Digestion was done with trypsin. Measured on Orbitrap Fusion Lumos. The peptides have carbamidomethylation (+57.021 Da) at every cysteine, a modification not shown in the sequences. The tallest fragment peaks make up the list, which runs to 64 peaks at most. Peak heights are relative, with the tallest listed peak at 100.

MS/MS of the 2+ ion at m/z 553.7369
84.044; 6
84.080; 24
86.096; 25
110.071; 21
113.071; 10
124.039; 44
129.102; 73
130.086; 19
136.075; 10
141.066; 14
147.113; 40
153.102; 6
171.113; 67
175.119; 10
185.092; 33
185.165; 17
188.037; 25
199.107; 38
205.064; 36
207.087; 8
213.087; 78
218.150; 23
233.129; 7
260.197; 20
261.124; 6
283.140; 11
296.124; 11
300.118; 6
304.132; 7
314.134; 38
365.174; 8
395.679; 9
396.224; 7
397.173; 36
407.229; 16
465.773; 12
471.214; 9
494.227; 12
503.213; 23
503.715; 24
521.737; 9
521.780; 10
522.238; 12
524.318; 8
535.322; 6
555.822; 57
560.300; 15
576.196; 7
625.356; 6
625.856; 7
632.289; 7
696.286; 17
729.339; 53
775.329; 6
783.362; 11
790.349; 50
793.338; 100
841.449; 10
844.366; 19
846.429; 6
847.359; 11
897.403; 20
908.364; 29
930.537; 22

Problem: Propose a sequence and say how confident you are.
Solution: {"TPDPSDM(ox)EAK": 0.99}

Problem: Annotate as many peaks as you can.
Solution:
84.04 → immonium E-H2O
84.08 → immonium K-NH3
129.10 → y1-H2O
130.09 → y1-NH3
147.11 → y1
171.11 → a2
199.11 → b2
218.15 → y2
296.12 → b3-H2O
300.12 → int DPS
314.13 → b3
365.17 → y7-CH4SO²⁺
397.17 → y7²⁺
471.21 → y9-CH4SO²⁺
494.23 → y4
503.21 → y9²⁺
503.72 → y9²⁺ iso1
521.74 → prec-CH4SO²⁺
522.24 → prec-CH4SO²⁺ iso1
576.20 → int PSDM(ox)E
632.29 → y6-CH4SO
696.29 → y6
729.34 → y7-CH4SO
775.33 → y7-H2O
793.34 → y7
844.37 → y8-CH4SO
908.36 → y8

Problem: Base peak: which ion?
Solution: The peak at m/z 793.338 belongs to y7, i.e. the last 7 residues (PSDMEAK), charge 1+.

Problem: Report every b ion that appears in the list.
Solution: b2 and b3.

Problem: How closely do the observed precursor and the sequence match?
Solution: By calculation the m/z is 553.7372, which means an error of -0.5 ppm.

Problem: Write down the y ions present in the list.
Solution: y1, y2, y4, y6, y7, y8 and y9.